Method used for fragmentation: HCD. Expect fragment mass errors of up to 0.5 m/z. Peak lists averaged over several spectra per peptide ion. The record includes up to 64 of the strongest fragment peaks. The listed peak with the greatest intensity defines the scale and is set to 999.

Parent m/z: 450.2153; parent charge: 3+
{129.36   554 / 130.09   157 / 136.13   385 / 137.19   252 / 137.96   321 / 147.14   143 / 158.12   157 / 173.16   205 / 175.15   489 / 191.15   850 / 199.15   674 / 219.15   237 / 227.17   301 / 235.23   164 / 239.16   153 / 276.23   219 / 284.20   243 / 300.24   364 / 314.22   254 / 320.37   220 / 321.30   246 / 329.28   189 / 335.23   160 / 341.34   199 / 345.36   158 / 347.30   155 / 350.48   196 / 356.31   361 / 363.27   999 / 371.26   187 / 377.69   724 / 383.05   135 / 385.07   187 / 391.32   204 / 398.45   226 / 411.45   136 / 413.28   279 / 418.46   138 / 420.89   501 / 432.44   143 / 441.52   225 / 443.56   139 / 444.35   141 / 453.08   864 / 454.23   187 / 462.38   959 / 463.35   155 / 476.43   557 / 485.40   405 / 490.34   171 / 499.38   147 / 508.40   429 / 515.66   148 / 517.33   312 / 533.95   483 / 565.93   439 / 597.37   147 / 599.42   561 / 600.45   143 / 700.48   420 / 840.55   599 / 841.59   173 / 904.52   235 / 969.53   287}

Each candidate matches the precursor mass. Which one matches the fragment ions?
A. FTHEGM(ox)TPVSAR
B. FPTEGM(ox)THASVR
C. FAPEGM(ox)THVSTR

C, i.e. FAPEGM(ox)THVSTR.

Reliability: 99%
Fragment matches:
y1 175.15
a2 191.15
b2 219.15
y2 276.23
y5^2 300.24
y9^3 or y3-18 345.36
y3 363.27
y10^3 377.69
y8^2 453.08
y4 462.38
y4 M+1 463.35
y9^2 517.33
y10^2 565.93
y5 599.42
y5 M+1 600.45
y6 700.48
y8 904.52